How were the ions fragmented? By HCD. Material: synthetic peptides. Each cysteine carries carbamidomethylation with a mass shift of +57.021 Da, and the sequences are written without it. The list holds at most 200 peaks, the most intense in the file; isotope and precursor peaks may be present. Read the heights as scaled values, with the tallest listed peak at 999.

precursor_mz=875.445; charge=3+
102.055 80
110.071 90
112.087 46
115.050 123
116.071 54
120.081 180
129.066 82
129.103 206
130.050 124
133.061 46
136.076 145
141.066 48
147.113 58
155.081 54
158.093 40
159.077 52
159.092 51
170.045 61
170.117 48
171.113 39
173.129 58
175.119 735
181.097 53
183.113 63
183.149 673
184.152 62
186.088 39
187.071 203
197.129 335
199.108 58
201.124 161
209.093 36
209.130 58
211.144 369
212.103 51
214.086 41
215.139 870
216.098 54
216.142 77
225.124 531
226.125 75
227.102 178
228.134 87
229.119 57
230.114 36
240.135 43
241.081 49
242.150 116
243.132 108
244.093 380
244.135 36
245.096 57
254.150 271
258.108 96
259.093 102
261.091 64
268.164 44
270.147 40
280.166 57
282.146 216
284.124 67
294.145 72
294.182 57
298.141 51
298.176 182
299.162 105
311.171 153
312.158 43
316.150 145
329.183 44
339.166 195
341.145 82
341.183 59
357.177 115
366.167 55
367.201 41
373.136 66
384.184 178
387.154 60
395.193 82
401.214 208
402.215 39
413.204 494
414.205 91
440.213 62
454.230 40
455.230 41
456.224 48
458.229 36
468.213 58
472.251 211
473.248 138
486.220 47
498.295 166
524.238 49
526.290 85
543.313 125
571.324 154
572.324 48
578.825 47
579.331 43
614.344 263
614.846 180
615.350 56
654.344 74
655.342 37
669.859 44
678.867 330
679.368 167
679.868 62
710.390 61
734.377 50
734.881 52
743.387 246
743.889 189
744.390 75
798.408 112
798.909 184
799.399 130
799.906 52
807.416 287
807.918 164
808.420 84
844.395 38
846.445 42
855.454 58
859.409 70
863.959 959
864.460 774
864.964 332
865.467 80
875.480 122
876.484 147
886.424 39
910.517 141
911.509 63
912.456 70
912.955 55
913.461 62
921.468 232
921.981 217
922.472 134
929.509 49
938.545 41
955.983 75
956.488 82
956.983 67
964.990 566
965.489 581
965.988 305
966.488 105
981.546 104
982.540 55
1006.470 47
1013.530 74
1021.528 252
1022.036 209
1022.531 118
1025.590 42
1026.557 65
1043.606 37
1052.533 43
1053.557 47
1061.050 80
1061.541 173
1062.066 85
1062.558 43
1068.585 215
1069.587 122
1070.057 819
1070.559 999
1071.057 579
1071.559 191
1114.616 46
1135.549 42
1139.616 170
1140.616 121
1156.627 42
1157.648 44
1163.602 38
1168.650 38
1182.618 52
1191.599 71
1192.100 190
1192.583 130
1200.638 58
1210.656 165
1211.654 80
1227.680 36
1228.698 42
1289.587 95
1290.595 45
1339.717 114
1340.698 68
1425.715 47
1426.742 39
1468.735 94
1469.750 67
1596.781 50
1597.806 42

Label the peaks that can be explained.
y1: 175.12
y3: 401.21
y4: 472.25
y5: 571.32
y10(2+): 543.31
y11(2+): 578.83
y12: 1227.68
y12(2+): 614.34
y13(2+): 678.87
y14(2+): 743.39
y15(2+): 807.42
y16(2+): 863.96
y17(2+): 921.47
y18(2+): 964.99
y19(2+): 1021.53
y20(2+): 1070.06
y23(2+): 1191.60
b2: 243.13
b4: 357.18
b5: 486.22
y1-17: 158.09
y3-17: 384.18
y4-17: 455.23
y6-17: 710.39
y8-17: 910.52
y9-17: 981.55
y10-17: 1068.59
y11-17: 1139.62
y12-17: 1210.66
y13-18(2+): 669.86
y14-17: 1468.74
y14-18(2+): 734.38
y14-17(2+): 734.88
y15-18(2+): 798.41
y15-17(2+): 798.91
y18-18(2+): 955.98
y20-18(2+): 1061.05
y20-17(2+): 1061.54
b2-18: 225.12
b3-18: 282.15
b4-18: 339.17
b5-18: 468.21
a1: 102.06
a2: 215.14
a4: 329.18
int(GG): 115.05
int(AS-18): 141.07
int(AS): 159.08
int(LG): 171.11
int(LS-28): 173.13
int(LS-18): 183.11
int(PL-28): 183.15
int(GE): 187.07
int(EP-28): 199.11
int(LS): 201.12
int(EP-18): 209.09
int(PL): 211.14
int(AAS-18): 212.10
int(EP): 227.10
int(LGG): 228.13
int(DL): 229.12
int(AAS): 230.11
int(EE-18): 241.08
int(LQ): 242.15
int(GGE): 244.09
int(QE): 258.11
int(EE): 259.09
int(VAP): 268.16
int(PLS-18): 280.17
int(GEP): 284.12
int(APE): 298.14
int(PLS): 298.18
int(LSD): 316.15
int(GGEP): 341.15
int(QEE): 387.15
int(PLSD): 413.20
int(PLSDL): 526.29
int(PLSDLQ): 654.34
imm. R-17: 112.09
int(PL-28) isotope: 184.15
a2 isotope: 216.14
b2-18 isotope: 226.13
b2 isotope: 244.14
int(GGE) isotope: 245.10
y3 isotope: 402.22
int(PLSD) isotope: 414.21
y5 isotope: 572.32
y11(2+) isotope: 579.33
y12(2+) isotope: 614.85
y12(2+) 2nd isotope: 615.35
int(PLSDLQ) isotope: 655.34
y13(2+) isotope: 679.37
y13(2+) 2nd isotope: 679.87
y14(2+) isotope: 743.89
y14(2+) 2nd isotope: 744.39
y15(2+) isotope: 807.92
y15(2+) 2nd isotope: 808.42
y16(2+) isotope: 864.46
y16(2+) 2nd isotope: 864.96
y16(2+) 3rd isotope: 865.47
y18-18(2+) isotope: 956.49
y18-18(2+) 2nd isotope: 956.98
y18(2+) isotope: 965.49
y18(2+) 2nd isotope: 965.99
y18(2+) 3rd isotope: 966.49
y19(2+) isotope: 1022.04
y19(2+) 2nd isotope: 1022.53
y10-17 isotope: 1069.59
y20(2+) isotope: 1070.56
y20(2+) 2nd isotope: 1071.06
y20(2+) 3rd isotope: 1071.56
y11-17 isotope: 1140.62
y23(2+) isotope: 1192.10
y12-17 isotope: 1211.65
y14-17 isotope: 1469.75

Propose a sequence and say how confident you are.
- ELGGEPLSDLQEEAASASLRVAPER 99%

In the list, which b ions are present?
b2, b4 and b5.

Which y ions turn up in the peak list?
y1, y3, y4, y5, y10, y11, y12, y13, y14, y15, y16, y17, y18, y19, y20 and y23.

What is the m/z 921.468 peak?
The annotation at m/z 921.468 is y17(2+), which stands for the last 17 residues (DLQEEAASASLRVAPER), charge 2+.